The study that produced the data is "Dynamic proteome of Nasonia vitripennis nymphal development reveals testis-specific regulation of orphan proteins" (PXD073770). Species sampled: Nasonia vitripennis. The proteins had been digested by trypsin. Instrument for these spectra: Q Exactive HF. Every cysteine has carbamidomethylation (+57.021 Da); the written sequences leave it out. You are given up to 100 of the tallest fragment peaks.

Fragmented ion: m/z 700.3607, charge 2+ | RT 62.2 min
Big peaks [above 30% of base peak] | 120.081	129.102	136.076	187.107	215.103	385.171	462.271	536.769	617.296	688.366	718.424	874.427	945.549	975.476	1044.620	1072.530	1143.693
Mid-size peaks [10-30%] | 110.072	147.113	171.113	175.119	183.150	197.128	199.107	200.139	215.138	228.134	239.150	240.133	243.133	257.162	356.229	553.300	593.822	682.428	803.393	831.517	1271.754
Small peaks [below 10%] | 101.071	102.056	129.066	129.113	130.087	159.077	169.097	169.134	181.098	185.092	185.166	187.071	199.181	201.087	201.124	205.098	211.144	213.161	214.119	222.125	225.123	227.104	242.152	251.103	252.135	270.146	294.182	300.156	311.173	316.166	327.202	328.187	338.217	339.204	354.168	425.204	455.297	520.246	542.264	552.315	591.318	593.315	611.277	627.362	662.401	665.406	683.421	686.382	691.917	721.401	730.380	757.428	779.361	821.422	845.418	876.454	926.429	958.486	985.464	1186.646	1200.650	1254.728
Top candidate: DVLPTADPEPAFK
Assignment confidence: 99%
Other possibilities: -
Mods: none; Formula: C64H98N14O21; Calculated monoisotopic mass: 1398.7031 Da; Mass error: +2.7 ppm; Matched intensity: 48%; Backbone bonds with an ion: 10 of 12; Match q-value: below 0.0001; Protein match: Malate dehydrogenase (100119291, A0A7M7G6L7); Position in protein: 67-79; Taxon: Nasonia vitripennis; Observed mass: 1398.707 Da
Peaks accounted for: 102.056 E immonium; 120.081 F immonium; 129.102 y1-H2O; 130.087 y1-NH3; 147.113 y1; 187.107 a2; 215.103 b2; 252.135 int PTA-H2O; 270.146 int PTA; 294.182 y2; 316.166 int PAF; 328.187 b3; 385.171 int PTAD; 462.271 y4; 536.769 y10^2; 542.264 int PEPAF; 591.318 y5; 593.315 y11^2; 593.822 y11^2 isotope; 688.366 y6; 803.393 y7; 874.427 y8; 975.476 y9; 1072.530 y10
Apparently also in the isolation window: KQVVNIPSFIVR, charge 2, m/z 700.42; its peaks: 175.119 y1; 257.162 b2; 356.229 b3; 455.297 b4; 682.428 b6; 718.424 y6; 945.549 y8; 1044.620 y9; 1143.693 y10; 1271.754 y11